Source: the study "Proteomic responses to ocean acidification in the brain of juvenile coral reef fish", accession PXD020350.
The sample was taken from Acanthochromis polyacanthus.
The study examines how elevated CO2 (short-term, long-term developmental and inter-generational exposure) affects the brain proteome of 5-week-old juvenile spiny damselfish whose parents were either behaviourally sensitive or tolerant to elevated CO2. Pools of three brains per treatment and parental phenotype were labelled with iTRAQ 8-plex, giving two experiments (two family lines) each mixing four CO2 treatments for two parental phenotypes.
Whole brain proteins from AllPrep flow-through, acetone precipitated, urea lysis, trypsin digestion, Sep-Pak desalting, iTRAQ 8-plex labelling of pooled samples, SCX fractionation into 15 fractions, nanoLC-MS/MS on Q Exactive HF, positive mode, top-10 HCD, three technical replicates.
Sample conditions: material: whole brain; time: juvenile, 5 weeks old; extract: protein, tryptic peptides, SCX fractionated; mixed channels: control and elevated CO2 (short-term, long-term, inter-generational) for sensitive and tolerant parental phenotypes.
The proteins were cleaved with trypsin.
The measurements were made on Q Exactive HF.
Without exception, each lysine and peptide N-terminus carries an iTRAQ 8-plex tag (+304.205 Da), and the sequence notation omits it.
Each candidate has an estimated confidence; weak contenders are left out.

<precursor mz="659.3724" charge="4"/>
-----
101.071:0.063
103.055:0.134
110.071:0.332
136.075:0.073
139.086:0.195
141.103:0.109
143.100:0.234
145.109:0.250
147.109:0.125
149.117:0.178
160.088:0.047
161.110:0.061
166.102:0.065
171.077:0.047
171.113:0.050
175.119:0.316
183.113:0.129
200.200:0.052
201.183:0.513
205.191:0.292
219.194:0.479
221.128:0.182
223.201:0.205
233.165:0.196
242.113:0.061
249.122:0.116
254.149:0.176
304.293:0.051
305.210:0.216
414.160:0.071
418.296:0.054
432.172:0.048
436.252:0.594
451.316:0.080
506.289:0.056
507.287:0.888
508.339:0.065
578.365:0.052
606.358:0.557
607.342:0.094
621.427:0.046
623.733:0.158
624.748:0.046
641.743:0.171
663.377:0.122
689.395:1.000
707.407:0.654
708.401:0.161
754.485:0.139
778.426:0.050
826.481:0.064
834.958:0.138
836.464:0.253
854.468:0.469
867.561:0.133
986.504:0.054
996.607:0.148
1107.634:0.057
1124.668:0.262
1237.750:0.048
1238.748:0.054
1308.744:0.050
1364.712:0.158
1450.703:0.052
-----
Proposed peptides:
1. MAVTFIGNSTAIQELFKR [90%]
Mods: only the fixed ones
Theoretical neutral mass: 2633.4825 Da
Error: -8.3 ppm
Backbone bonds with an ion: 11 of 17
Taxon: Acanthochromis polyacanthus
Precursor neutral mass: 2633.460 Da
Assignments: {"101.071": "imm(Q)", "171.113": "internal AV", "175.119": "y1+", "221.128": "internal TF-CO", "249.122": "internal TF", "305.210": "whole tag", "436.252": "b1+", "507.287": "b2+", "578.365": "a3+", "606.358": "b3+", "689.395": "b4-H2O+", "707.407": "b4+", "754.485": "y3+", "826.481": "a5+", "836.464": "b5-H2O+", "854.468": "b5+", "867.561": "y4+", "996.607": "y5+", "1107.634": "y6-NH3+", "1124.668": "y6+", "1237.750": "y7+", "1238.748": "y7+ isotope"}